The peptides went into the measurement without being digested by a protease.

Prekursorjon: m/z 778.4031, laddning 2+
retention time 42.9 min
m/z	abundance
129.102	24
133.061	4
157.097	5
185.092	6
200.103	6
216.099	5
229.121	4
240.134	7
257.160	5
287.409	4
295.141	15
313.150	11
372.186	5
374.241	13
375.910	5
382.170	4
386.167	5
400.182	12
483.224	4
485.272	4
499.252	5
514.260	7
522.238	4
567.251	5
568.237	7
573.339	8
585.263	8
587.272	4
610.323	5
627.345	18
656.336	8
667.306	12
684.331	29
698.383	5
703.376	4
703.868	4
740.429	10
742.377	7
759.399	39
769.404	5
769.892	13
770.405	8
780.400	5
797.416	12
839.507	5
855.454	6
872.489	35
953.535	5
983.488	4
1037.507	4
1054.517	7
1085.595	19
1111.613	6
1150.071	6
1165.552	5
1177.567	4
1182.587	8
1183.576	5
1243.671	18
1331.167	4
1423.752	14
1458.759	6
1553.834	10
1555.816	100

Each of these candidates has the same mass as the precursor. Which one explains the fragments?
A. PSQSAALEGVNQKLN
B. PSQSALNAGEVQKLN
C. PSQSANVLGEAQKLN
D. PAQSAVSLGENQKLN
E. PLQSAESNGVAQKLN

C
Matches among the b and y ions: 11 for A, 11 for B, 18 for C, 6 for D and 8 for E.

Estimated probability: 99%
Assigned peaks:
ion	m/z
y1	133.061
a2	157.097
b2	185.092
internal AQ	200.103
internal SQ	216.099
y2-17	229.121
internal QK	257.160
b3-18	295.141
b3	313.150
a4	372.186
y3	374.241
b4-18	382.170
internal GEAQ	386.167
b4	400.182
y4-17	485.272
b6-18	567.251
b6-17	568.237
y5	573.339
b6	585.263
a7	656.336
b7-17	667.306
b7	684.331
b14-18^2+	703.376
b14-17^2+	703.868
y7-17	742.377
y7	759.399
prec-18^2+	769.404
prec-17^2+	769.892
b8-17	780.400
b8	797.416
y8-17	855.454
y8	872.489
y9-18	953.535
b10	983.488
b11	1054.517
y10	1085.595
b12-17	1165.552
b12	1182.587
y12	1243.671
b14	1423.752
y14	1458.759
prec	1555.816